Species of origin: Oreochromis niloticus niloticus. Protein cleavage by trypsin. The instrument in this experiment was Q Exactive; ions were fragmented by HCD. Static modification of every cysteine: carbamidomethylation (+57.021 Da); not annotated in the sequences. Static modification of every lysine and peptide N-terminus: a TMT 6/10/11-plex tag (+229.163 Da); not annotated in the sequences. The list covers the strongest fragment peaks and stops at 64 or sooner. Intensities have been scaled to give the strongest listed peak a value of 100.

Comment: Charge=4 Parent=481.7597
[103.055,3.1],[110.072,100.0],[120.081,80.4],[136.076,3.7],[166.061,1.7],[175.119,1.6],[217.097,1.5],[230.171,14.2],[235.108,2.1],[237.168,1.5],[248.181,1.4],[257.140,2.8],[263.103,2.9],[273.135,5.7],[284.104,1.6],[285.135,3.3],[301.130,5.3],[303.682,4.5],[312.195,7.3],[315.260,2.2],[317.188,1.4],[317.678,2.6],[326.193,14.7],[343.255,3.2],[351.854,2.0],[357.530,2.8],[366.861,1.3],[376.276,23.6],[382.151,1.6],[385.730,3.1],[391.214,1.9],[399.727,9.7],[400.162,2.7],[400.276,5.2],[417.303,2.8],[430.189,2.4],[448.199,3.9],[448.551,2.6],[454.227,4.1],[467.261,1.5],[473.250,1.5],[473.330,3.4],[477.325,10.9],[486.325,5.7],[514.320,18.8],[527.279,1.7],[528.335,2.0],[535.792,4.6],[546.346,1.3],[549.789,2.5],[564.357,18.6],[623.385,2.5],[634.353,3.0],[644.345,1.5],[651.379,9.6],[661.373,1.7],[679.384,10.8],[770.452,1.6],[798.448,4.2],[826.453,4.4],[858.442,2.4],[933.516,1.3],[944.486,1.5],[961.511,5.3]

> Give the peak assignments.
376.276 is y1, 477.325 is y2, 564.357 is y3, 679.384 is y4, 826.453 is y5, 343.255 is b1, 400.276 is b2, 514.320 is b3, 651.379 is b4, 326.193 is b4(2+), 798.448 is b5, 399.727 is b5(2+), 961.511 is b6, 549.789 is b7(2+), 366.861 is b7(3+), 454.227 is b9(3+), 546.346 is y3-H2O, 661.373 is y4-H2O, 473.250 is y6-H2O(2+), 634.353 is b4-NH3, 317.188 is b4-H2O(2+), 317.678 is b4-NH3(2+), 391.214 is b5-NH3(2+), 944.486 is b6-NH3, 315.260 is a1, 486.325 is a3, 623.385 is a4, 770.452 is a5, 933.516 is a6, 235.108 is internal-FD-CO, 257.140 is internal-HF-CO, 263.103 is internal-FD, 273.135 is internal-YH-CO, 285.135 is internal-HF, 301.130 is internal-YH, 400.162 is internal-HFD, 448.199 is internal-HFY, 110.072 is imm(H), 120.081 is imm(F), 136.076 is imm(Y), 230.171 is tag ion

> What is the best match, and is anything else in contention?
IGNHFYHFDSTK [high, 99%]